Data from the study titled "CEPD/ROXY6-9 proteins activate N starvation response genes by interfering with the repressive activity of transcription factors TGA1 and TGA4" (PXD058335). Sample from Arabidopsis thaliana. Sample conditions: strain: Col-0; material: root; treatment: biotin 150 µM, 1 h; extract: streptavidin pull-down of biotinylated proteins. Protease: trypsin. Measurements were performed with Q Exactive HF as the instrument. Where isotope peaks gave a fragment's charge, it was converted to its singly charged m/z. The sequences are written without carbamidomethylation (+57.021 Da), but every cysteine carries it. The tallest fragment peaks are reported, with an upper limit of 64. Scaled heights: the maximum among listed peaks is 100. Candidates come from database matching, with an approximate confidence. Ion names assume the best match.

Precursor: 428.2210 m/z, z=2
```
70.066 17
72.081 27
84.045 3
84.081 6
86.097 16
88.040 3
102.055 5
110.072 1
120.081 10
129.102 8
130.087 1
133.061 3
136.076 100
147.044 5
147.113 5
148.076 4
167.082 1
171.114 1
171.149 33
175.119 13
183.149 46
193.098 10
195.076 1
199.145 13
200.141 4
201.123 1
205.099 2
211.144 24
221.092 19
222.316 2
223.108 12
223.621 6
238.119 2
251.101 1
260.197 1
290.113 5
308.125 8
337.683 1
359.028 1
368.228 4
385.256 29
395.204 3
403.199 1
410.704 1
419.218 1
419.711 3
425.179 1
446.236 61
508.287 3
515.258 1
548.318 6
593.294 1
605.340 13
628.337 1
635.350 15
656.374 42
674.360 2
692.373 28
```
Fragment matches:
* 70.066 = P immonium
* 86.097 = L/I immonium
* 136.076 = Y immonium
* 175.119 = y1
* 183.149 = int PL-CO
* 193.098 = a2
* 211.144 = int PL
* 221.092 = b2
* 223.108 = int SY-CO
* 251.101 = int SY
* 290.113 = b3-H2O
* 308.125 = b3
* 337.683 = y6-H2O++
* 368.228 = y3-NH3
* 385.256 = y3
* 419.218 = precursor-H2O++
* 419.711 = precursor-NH3++
* 548.318 = y4
* 635.350 = y5
* 674.360 = y6-H2O
* 692.373 = y6
ID: YGSYPLR
Estimated confidence: 99%
Not ruled out: -
Modifications: none
Theoretical neutral mass: 854.4287 Da
Matched intensity: 56%
Neutral mass: 854.427 Da